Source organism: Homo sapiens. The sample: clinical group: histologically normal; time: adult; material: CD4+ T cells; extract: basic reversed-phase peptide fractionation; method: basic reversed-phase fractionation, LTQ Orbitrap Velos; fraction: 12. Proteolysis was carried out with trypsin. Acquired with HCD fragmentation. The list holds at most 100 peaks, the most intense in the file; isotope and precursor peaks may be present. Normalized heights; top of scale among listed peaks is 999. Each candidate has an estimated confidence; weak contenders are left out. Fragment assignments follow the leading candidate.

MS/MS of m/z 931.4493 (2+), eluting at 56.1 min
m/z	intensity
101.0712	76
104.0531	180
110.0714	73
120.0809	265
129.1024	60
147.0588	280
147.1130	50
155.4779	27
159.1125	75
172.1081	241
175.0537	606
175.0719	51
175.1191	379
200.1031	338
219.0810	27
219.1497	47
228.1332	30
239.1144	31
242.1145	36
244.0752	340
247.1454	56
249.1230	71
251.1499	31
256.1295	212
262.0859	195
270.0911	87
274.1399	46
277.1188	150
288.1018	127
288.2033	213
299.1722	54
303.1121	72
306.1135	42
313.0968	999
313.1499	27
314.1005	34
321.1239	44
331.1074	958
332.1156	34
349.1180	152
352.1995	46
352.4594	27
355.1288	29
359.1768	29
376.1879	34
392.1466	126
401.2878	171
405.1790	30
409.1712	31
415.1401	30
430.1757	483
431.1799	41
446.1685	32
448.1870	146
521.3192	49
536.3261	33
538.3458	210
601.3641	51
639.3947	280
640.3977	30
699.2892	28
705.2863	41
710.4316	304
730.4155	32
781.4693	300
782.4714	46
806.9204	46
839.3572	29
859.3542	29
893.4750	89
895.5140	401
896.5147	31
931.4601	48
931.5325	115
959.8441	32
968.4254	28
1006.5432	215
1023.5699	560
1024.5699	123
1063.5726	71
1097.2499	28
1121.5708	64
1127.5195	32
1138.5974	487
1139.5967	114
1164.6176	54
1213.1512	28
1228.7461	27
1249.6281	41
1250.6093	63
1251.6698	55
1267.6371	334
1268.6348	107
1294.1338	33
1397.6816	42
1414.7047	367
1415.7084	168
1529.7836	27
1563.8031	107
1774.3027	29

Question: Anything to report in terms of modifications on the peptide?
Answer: Yes, the peptide has carbamylation on the N-terminus.

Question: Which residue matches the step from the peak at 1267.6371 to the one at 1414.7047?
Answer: The gap is 147.0676, which matches phenylalanine (F), residue mass 147.0684.

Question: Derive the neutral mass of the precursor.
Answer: 1860.884 Da; that is (m/z − 1.00728) times 2.

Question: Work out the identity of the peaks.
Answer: Q immonium (101.0712), M immonium (104.0531), H immonium (110.0714), F immonium (120.0809), a_1 (147.0588), b_1 (175.0537), int(SS) (175.0719), y_1 (175.1191), int(VF-CO) (219.1497), int(TH) (239.1144), b_2-H2O (244.0752), int(VF) (247.1454), int(FE-CO) (249.1230), int(HL) (251.1499), int(SSV-H2O) (256.1295), b_2 (262.0859), int(SSV) (274.1399), int(FE) (277.1188), y_2 (288.2033), a_3 (321.1239), b_3-H2O (331.1074), b_3 (349.1180), int(THL) (352.1995), int(VFE) (376.1879), int(FED) (392.1466), y_3 (401.2878), b_4-H2O (430.1757), b_4-H2O 13C (431.1799), b_4 (448.1870), y_4-NH3 (521.3192), y_4 (538.3458), y_5 (639.3947), y_5 13C (640.3977), y_6 (710.4316), y_7 (781.4693), y_7 13C (782.4714), y_8 (895.5140), y_8 13C (896.5147), y_9-NH3 (1006.5432), y_9 (1023.5699), y_9 13C (1024.5699), y_10-NH3 (1121.5708), y_10 (1138.5974), y_10 13C (1139.5967), y_11-H2O (1249.6281), y_11-NH3 (1250.6093), y_11 (1267.6371), y_11 13C (1268.6348), y_12-NH3 (1397.6816), y_12 (1414.7047), y_12 13C (1415.7084)

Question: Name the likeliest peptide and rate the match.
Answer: (+43.01)-MSSVFEDQNAATHLIR
ID confidence: 99%
Close rivals: none

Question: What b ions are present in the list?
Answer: b1, b2, b3 and b4.